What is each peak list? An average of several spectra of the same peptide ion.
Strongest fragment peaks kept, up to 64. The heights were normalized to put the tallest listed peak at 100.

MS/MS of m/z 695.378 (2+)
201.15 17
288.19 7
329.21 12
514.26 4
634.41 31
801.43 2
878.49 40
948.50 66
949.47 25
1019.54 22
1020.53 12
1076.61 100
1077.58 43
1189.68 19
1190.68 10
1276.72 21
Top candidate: ISIGAAGWTTLGSR
Chance of being right: 0.90
PTMs: none
Formula: C61H100N18O19
Intensity explained: 85%
Backbone bonds with an ion: 6 of 13
Source protein: Protease 7 (ompT, P09169)
Order taken from the database: A6-W8, T9-R14
Ion assignments: 201.15 b2, 634.41 y6, 948.50 y9, 949.47 y9 13C, 1019.54 y10, 1020.53 y10 13C, 1076.61 y11, 1077.58 y11 13C, 1189.68 y12, 1190.68 y12 13C, 1276.72 y13

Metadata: Organism(s): Escherichia coli. Acquired with HCD fragmentation. Fragment masses are of low resolution, good to about 0.5 m/z.